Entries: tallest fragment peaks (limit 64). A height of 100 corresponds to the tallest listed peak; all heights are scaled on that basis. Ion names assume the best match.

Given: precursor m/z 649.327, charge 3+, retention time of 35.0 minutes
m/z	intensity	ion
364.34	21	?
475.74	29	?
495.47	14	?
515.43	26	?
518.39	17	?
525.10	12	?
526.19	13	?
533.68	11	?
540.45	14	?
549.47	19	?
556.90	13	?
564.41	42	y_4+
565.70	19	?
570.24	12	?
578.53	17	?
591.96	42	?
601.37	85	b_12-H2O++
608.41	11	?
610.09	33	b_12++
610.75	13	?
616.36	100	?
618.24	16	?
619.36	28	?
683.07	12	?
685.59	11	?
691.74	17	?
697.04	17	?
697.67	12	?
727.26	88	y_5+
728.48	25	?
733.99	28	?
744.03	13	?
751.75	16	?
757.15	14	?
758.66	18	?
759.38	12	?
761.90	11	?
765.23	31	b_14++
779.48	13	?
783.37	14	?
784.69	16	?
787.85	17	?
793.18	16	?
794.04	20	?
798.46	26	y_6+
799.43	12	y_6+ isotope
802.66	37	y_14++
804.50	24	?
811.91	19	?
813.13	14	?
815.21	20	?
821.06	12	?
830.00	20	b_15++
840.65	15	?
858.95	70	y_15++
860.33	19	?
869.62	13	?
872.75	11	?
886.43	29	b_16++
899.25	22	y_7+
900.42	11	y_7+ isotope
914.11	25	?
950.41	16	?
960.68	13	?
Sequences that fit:
  (cam)-ATLTVDKSSSTAYM(ox)ELR (prob. 0.60)

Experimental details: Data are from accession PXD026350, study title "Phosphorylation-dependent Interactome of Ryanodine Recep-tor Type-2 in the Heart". Species: Mus musculus. Digestion: trypsin. Tandem mass spectra were obtained on LTQ Orbitrap Discovery by means of CID fragmentation. MS2 resolution: low (0.5 m/z tolerance).